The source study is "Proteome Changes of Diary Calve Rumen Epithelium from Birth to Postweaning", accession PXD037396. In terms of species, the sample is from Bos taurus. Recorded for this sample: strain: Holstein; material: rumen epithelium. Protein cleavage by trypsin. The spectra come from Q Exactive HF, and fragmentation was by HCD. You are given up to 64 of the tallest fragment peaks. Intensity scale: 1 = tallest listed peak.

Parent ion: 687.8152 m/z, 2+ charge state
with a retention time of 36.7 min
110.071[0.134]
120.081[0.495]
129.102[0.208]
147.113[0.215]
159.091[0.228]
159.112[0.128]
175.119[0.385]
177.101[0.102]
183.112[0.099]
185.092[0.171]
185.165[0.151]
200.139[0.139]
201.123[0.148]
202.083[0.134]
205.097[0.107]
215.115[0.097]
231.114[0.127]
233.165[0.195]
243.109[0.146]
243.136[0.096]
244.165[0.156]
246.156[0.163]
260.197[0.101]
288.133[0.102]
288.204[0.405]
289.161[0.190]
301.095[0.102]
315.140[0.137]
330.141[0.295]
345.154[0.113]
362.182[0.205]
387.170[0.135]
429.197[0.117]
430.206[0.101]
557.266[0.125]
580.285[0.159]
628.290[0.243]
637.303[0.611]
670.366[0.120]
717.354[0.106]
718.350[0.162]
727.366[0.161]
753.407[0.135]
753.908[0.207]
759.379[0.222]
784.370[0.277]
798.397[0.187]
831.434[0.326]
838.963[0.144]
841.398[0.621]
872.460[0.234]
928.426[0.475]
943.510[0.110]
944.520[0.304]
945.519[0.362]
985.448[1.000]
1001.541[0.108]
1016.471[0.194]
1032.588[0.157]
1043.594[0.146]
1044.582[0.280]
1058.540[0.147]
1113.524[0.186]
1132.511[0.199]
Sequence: GAGGFGSGFGGSFGGR - firm
Molecular formula: C60H83N19O19; Monoisotopic mass: 1373.6113 Da; Precursor error: +3.3 ppm; Intensity explained: 35%; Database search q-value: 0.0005; Measured neutral mass: 1373.616 Da; Peptide ends: one end was not made by the enzyme
Fragment annotation:
985.448  y11+
841.398  y9+
637.303  y7+
120.081  imm. F
928.426  y10+
175.119  y1+
784.370  y8+
1132.511  y12+
289.161  y3+
580.285  y6+
243.109  b4+
202.083  internal GSG
215.115  y2-NH3+